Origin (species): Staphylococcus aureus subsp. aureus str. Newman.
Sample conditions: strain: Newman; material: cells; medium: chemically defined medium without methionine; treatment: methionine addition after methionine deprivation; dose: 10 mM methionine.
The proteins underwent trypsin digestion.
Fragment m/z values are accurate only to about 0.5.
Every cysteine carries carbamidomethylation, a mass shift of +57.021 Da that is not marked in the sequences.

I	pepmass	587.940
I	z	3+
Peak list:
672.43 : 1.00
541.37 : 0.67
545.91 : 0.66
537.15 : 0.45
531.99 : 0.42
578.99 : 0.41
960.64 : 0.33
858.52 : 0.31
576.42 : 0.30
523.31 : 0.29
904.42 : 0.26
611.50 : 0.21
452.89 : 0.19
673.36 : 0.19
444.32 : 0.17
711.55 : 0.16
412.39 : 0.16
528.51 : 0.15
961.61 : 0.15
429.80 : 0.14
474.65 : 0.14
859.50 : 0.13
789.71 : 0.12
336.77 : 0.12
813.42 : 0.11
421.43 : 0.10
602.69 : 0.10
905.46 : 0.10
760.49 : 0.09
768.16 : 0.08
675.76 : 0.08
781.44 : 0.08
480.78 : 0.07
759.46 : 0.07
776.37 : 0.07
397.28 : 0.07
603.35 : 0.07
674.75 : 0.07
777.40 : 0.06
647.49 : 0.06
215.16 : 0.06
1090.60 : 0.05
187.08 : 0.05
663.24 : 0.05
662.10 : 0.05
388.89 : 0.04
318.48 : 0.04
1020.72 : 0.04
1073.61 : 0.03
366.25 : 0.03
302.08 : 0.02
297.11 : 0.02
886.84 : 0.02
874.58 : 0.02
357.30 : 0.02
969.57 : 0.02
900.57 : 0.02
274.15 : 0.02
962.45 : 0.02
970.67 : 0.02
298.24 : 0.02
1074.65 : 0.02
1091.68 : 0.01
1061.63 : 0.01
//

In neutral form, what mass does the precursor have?
1760.798 Da = 3 × (m/z − 1.00728).

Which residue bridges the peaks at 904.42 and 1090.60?
That is a gap of 186.18, so it matches tryptophan (W) (residue mass 186.08).

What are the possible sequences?
FEHTFNQWMENIR[+10.0083] - 99%

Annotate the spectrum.
412.39: y3+, 541.37: y4+, 672.43: y5+, 336.77: y5++, 858.52: y6+, 429.80: y6++, 776.37: b6+, 388.89: b6++, 904.42: b7+, 452.89: b7++, 1090.60: b8+, 545.91: b8++, 611.50: b9++, 675.76: b10++, 789.71: b12++, 523.31: y4-H2O+, 969.57: y7-NH3+, 673.36: y5+ iso1, 859.50: y6+ iso1, 905.46: b7+ iso1, 1091.68: b8+ iso1

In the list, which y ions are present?
y3, y4, y5 and y6.

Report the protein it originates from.
Valine--tRNA ligase (valS, A6QHJ8), residues 387 to 399.